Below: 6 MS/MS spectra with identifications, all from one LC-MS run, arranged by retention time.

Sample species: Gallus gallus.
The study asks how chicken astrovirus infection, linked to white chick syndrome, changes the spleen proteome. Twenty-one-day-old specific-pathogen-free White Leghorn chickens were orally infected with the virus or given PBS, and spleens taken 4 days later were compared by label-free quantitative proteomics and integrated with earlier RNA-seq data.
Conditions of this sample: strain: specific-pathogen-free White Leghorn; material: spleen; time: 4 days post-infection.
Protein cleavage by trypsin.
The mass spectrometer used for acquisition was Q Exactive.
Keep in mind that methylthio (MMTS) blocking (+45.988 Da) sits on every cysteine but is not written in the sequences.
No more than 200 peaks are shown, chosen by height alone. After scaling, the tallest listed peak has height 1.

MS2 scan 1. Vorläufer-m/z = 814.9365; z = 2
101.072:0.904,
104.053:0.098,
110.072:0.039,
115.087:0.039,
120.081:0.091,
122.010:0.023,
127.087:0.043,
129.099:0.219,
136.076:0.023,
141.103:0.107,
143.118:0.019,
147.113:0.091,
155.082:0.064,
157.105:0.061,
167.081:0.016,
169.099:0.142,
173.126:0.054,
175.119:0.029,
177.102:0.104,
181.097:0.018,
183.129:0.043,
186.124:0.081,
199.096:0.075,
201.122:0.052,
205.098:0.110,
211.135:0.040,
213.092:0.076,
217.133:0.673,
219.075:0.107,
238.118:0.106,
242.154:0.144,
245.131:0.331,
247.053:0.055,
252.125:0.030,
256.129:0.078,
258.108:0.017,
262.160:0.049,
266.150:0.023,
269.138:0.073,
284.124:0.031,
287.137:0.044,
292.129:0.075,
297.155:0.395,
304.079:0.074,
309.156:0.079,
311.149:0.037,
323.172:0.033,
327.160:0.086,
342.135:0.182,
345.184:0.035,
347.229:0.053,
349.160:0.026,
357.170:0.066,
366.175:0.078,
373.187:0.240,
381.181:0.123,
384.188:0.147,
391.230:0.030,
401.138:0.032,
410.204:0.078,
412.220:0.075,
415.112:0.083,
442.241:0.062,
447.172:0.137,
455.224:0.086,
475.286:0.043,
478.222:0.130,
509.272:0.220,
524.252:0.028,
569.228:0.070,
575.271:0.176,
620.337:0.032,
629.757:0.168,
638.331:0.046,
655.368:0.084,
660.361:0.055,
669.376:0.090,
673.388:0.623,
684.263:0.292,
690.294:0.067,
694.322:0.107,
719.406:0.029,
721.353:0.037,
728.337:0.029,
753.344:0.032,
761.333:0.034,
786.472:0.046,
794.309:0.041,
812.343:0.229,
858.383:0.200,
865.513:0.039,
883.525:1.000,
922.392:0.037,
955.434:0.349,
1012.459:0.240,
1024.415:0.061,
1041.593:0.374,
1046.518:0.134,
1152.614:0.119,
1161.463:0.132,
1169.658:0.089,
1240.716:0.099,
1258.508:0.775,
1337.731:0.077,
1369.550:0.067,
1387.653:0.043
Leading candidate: GFSPAQSAPLPTQTVK - 99%
Peaks accounted for: 101.072 Imm-Q, 120.081 Imm-F, 147.113 y1, 177.102 a2, 205.098 b2, 238.118 int(SPA-18), 256.129 int(SPA), 287.137 int(AQS), 292.129 b3, 297.155 int(PAQ), 347.229 y3, 384.188 int(SPAQ), 455.224 int(PAQSA), 475.286 y4, 669.376 y13^2, 673.388 y6, 728.337 b8-18, 786.472 y7, 865.513 y8-18, 883.525 y8, 1041.593 y10, 1169.658 y11, 1337.731 y13

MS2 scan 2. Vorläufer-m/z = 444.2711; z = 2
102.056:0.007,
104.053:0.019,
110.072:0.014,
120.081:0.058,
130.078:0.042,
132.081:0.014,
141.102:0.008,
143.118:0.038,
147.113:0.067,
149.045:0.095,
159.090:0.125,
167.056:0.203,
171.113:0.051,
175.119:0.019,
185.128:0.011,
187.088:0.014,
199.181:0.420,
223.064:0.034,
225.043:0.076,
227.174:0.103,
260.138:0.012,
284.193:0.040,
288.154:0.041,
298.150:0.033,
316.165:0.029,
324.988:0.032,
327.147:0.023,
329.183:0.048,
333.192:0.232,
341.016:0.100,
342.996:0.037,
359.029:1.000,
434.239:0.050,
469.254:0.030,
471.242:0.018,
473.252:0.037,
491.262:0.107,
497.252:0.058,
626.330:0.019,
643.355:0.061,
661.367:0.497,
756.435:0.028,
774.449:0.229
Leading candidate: IIQVTWK - 98%
Peaks accounted for: 147.113 y1, 159.090 Imm-W, 199.181 a2, 227.174 b2, 316.165 y2-17, 329.183 int(QVT), 333.192 y2, 434.239 y3, 643.355 y5-18, 661.367 y5, 756.435 y6-18, 774.449 y6

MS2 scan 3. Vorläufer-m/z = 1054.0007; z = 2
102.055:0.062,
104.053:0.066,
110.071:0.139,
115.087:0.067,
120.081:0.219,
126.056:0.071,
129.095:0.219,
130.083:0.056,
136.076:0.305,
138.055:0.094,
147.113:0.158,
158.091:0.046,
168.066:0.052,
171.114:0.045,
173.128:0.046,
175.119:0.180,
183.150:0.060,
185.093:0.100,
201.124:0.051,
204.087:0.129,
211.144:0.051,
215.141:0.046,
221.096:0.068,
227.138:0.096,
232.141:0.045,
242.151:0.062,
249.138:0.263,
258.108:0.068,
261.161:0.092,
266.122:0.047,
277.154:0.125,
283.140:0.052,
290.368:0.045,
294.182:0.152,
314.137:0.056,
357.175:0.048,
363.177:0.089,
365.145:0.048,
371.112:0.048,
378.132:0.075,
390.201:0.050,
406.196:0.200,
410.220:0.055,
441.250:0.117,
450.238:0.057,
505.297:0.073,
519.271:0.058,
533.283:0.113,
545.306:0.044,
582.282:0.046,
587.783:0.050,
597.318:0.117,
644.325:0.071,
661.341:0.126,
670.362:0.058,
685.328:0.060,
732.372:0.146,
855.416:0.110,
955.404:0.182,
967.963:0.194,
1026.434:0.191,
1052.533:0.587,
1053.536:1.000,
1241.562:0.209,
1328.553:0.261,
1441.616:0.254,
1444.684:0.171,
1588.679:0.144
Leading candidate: YIELFLNSTAGGGSGMGGYGR - 90%
Peaks accounted for: 102.055 Imm-E, 104.053 Imm-M, 120.081 Imm-F, 136.076 Imm-Y, 158.091 y1-17, 175.119 y1, 232.141 y2, 277.154 b2, 390.201 int(ELF), 406.196 b3, 519.271 b4, 955.404 y11, 1026.434 y12, 1328.553 y15

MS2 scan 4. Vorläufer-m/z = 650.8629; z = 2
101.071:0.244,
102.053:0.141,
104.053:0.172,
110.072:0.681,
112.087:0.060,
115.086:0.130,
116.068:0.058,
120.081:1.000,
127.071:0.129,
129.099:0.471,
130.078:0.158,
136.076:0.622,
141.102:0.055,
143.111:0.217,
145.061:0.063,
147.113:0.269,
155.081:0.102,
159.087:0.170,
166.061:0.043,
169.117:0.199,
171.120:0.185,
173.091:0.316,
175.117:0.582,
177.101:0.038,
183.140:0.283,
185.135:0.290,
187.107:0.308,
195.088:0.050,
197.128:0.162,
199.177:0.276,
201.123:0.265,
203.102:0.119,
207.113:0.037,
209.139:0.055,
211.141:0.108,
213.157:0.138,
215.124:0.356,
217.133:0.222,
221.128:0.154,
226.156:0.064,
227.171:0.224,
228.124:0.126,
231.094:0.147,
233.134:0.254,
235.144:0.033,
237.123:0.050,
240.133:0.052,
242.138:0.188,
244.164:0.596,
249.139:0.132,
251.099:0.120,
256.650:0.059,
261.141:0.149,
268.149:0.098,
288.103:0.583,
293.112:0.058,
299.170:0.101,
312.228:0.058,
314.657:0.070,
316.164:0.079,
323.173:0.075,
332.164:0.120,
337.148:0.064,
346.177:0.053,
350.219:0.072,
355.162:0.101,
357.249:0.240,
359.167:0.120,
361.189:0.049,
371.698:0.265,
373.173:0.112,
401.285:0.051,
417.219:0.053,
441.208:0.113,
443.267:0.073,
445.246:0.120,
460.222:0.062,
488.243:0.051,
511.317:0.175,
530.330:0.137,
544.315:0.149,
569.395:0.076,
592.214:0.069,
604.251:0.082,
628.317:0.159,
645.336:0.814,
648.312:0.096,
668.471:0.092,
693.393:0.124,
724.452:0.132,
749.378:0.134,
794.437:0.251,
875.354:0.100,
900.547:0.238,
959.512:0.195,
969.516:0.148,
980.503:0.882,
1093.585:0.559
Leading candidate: GDDITMVLVLPK - 90%
Peaks accounted for: 104.053 Imm-M, 145.061 a2, 147.113 y1, 226.156 y2-18, 244.164 y2, 357.249 y3, 569.395 y5, 668.471 y6, 900.547 y8

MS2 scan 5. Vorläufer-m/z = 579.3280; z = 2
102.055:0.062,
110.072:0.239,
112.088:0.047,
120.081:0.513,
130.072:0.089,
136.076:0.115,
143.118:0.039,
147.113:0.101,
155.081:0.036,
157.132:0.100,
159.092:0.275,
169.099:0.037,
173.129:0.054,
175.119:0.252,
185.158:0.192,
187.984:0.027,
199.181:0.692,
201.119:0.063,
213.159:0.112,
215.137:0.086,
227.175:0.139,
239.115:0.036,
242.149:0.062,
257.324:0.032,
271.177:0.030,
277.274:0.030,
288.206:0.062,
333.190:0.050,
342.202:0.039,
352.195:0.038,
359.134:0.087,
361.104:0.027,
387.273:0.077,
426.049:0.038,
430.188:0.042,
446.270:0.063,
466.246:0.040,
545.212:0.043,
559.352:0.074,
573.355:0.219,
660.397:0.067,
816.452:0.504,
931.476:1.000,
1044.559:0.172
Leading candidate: LLDGWWVIR - 99%
Peaks accounted for: 112.088 Imm-R-17, 159.092 Imm-W, 175.119 y1, 199.181 a2, 213.159 int(VI), 227.175 b2, 271.177 y2-17, 288.206 y2, 342.202 b3, 359.134 int(DGW), 387.273 y3, 430.188 int(GWW), 466.246 y7^2, 545.212 int(DGWW), 573.355 y4, 816.452 y6, 931.476 y7, 1044.559 y8

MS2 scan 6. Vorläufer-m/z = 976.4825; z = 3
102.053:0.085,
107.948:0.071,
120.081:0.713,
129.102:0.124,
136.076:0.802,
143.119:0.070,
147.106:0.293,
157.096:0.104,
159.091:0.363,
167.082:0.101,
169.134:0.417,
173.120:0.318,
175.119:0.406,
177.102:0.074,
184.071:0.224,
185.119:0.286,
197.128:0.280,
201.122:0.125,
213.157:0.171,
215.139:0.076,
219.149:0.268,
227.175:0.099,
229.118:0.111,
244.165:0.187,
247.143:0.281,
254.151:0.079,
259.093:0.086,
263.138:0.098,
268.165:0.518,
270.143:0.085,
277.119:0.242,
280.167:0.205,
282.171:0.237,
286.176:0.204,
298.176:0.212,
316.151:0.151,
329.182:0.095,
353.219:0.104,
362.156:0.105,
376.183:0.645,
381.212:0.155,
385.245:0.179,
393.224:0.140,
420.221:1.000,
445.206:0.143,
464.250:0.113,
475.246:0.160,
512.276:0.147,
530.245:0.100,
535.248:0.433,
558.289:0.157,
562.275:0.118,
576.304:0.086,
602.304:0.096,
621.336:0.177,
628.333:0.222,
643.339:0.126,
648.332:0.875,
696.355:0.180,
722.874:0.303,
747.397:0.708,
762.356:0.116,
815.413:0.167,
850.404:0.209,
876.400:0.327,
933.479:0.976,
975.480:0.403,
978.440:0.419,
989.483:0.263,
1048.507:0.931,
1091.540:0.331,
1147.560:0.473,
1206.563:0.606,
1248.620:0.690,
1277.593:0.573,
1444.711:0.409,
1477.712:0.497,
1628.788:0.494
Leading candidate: ATLVCLINDFYPSPVTVDWVIDGSTR - 99%
Peaks accounted for: 120.081 Imm-F, 136.076 Imm-Y, 159.091 Imm-W, 169.134 int(PV-28), 175.119 y1, 197.128 int(PV), 201.122 int(VT), 215.139 int(TL), 227.175 int(LI), 229.118 int(ID), 268.165 b3-18, 280.167 int(PVT-18), 286.176 b3, 298.176 int(PVT), 316.151 int(TVD), 362.156 int(LVC), 381.212 int(PSPV), 385.245 b4, 420.221 y4, 445.206 int(YPSP), 512.276 int(PVTVD), 535.248 y5, 648.332 y6, 722.874 y13^2, 747.397 y7, 933.479 y8, 989.483 b9, 1048.507 y9, 1248.620 y11